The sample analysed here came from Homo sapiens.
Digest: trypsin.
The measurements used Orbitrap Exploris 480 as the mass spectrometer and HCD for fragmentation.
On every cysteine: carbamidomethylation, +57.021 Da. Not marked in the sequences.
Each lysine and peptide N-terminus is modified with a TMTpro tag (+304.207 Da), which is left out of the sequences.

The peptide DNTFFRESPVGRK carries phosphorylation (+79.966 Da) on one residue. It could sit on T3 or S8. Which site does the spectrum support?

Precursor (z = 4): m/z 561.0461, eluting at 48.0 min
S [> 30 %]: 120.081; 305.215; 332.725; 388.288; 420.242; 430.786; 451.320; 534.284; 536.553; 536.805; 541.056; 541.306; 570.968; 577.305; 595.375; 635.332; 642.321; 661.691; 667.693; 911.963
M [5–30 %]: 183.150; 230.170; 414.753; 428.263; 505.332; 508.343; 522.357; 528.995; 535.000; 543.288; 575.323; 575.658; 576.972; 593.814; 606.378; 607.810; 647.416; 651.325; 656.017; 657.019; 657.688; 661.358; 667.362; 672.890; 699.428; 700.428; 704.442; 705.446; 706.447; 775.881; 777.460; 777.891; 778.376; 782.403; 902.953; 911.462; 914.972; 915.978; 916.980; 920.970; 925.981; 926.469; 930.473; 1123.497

Putting the modification on S8 matches b6 2+ at 543.288, b3 at 635.332 and b4 at 782.403; putting it on T3 does not. With the modification at S8, the peptide reads DNTFFRES[Phospho]PVGRK.

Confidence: 99%
Explained peaks:
120.081	immonium F
305.215	cleaved tag
332.725	y3 2+
420.242	b1
430.786	y5 2+
451.320	y1
534.284	b2
536.553	parent-H3PO4 4+
536.805	parent-H3PO4 4+ iso1
543.288	b6 2+
607.810	b7 2+
635.332	b3
642.321	b8-H3PO4 2+
647.416	y3-NH3
782.403	b4
902.953	y12-NH3 2+
911.462	y12 2+
911.963	y12 2+ iso1